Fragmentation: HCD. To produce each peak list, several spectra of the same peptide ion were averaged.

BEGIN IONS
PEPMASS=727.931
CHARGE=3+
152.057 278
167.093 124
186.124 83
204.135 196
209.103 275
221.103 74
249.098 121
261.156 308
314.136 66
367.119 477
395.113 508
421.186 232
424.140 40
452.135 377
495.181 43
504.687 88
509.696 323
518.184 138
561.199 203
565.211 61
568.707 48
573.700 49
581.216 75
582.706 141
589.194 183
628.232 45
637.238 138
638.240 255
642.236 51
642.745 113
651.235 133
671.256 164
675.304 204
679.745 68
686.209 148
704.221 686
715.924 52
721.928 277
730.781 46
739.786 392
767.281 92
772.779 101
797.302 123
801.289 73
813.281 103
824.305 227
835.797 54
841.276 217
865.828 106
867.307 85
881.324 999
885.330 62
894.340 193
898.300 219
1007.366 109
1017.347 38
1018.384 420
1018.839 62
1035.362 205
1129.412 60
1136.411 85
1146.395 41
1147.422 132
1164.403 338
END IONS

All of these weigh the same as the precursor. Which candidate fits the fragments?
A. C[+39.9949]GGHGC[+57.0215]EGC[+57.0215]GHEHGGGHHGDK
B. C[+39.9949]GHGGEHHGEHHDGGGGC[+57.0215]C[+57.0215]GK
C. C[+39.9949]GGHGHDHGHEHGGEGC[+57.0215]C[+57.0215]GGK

C fits best.

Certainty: confident
What each peak is:
m/z 186.124: y2-H2O
m/z 204.135: y2
m/z 261.156: y3
m/z 367.119: a4
m/z 395.113: b4
m/z 421.186: y4
m/z 424.140: a5
m/z 452.135: b5
m/z 509.696: y10 2+
m/z 518.184: b10 2+
m/z 561.199: a6
m/z 565.211: y11-H2O 2+
m/z 573.700: b11-H2O 2+
m/z 581.216: y5
m/z 582.706: b11 2+
m/z 589.194: b6
m/z 638.240: y6
m/z 642.236: b12-H2O 2+
m/z 642.745: y12 2+
m/z 651.235: b12 2+
m/z 671.256: y13 2+
m/z 679.745: b13 2+
m/z 686.209: b7-H2O
m/z 704.221: b7
m/z 721.928: parent-H2O 3+
m/z 730.781: y14-H2O 2+
m/z 739.786: y14 2+
m/z 767.281: y7
m/z 772.779: b15 2+
m/z 797.302: y15 2+
m/z 801.289: b16 2+
m/z 813.281: a8
m/z 824.305: y8
m/z 841.276: b8
m/z 865.828: y16 2+
m/z 881.324: y9
m/z 885.330: y17-H2O 2+
m/z 894.340: y17 2+
m/z 898.300: b9
m/z 1007.366: a10
m/z 1017.347: b10-H2O
m/z 1018.384: y10
m/z 1035.362: b10
m/z 1129.412: y11-H2O
m/z 1136.411: a11
m/z 1146.395: b11-H2O
m/z 1147.422: y11
m/z 1164.403: b11